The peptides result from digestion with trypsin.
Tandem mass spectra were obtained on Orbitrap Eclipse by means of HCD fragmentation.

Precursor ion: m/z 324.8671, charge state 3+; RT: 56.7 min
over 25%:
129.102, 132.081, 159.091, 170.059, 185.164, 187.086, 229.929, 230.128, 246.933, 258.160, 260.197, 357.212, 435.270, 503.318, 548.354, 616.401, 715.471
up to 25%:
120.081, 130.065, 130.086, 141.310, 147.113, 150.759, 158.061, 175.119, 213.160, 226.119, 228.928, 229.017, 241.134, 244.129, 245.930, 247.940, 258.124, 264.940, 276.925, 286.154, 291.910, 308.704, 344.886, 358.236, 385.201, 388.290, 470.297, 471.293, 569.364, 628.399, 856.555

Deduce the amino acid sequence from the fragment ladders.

The precursor sits at m/z 324.8671 with charge 3+, so the neutral mass is 971.579 Da.

From a start of water plus a proton (19.018), the y ions read from the C-terminal end:
y1 147.113: +128.095 = K
y2 260.197: +113.084 = L/I
y3 388.290: +128.093 = K
y4 503.318: +115.028 = D
y5 616.401: +113.083 = L/I
y6 715.471: +99.070 = V
What remains between the final y ion and the whole peptide (MH+)? 257.12 = a gap, perhaps A + W, or E + Q

These steps get as far as <257.12>VLDKLK, leaving the gaps open. Each L may be isoleucine.

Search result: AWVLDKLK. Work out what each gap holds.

257.12 Da is AW, whose residues add up to 257.116.
The peptide's calculated mass is 971.580 Da.

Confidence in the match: very strong, 99%
Fragment annotation: y5 at 616.401; imm W at 159.091; y4 at 503.318; a2 at 230.128; y1-H2O at 129.102; y6 at 715.471; y2 at 260.197; LDK internal at 357.212; b2 at 258.124; y1 at 147.113; y3 at 388.290; LDKL internal at 470.297; y6++ at 358.236; y5++ at 308.704; y1-NH3 at 130.086